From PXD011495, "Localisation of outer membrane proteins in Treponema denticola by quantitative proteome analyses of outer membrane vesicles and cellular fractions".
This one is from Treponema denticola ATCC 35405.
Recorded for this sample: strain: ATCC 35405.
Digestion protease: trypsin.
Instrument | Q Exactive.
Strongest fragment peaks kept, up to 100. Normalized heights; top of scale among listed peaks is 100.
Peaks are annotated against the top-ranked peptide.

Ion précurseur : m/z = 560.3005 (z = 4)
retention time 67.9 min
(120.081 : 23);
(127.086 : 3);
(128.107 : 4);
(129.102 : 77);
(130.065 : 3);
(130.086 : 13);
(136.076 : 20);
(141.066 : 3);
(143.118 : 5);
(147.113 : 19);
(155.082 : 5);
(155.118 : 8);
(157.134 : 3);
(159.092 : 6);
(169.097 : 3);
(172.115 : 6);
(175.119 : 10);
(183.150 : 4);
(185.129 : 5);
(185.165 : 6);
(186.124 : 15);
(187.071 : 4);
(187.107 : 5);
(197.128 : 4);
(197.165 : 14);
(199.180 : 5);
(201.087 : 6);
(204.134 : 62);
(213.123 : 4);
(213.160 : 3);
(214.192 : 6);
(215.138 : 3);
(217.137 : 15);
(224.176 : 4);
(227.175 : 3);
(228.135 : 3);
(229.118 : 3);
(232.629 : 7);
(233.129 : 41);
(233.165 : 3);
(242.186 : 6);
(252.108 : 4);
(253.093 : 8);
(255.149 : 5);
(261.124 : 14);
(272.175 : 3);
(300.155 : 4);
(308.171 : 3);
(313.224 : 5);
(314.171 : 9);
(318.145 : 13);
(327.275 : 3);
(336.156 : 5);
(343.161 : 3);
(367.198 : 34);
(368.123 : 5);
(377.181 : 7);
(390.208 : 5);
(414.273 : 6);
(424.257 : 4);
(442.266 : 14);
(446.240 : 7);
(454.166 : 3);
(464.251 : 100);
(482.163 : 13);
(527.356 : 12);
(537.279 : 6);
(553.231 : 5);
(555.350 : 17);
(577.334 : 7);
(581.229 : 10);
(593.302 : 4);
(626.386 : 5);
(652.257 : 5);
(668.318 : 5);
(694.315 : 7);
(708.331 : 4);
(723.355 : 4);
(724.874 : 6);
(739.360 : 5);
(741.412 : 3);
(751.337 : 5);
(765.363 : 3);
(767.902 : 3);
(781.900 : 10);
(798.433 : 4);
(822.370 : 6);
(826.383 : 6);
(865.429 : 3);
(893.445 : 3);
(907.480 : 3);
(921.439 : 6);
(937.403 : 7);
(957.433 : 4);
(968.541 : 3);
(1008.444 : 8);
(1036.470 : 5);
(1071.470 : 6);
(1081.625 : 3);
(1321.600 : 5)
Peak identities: 129.102 y_1-H2O; 130.086 y_1-NH3; 136.076 Imm-Y; 147.113 y_1; 186.124 y_2-H2O; 187.107 y_2-NH3; 204.134 y_2; 213.123 b_4-NH3++; 214.192 a_2; 224.176 b_2-H2O; 228.135 int(GLG); 232.629 y_4++; 242.186 b_2; 300.155 int(IAD); 308.171 int(GIH); 313.224 b_3; 314.171 int(IAE); 318.145 int(PYG); 343.161 int(DGLG); 367.198 y_3; 368.123 int(HDD); 414.273 a_4; 424.257 b_4-H2O; 442.266 b_4; 446.240 y_4-H2O; 464.251 y_4; 482.163 int(HDDN); 527.356 a_5; 555.350 b_5; 577.334 y_5; 626.386 b_6; 724.874 b_14++; 741.412 b_7; 781.900 b_15++; 798.433 b_8; 968.541 b_10; 1081.625 b_11
Sequence: KIAEIADGLGIHDDNVIPYGK - firm
Modified residues: none
Precursor mass error: +1.6 ppm
Bond coverage: 16 of 20
Protein match: Formate--tetrahydrofolate ligase (fhs, Q73RR6)
Observed mass: 2237.173 Da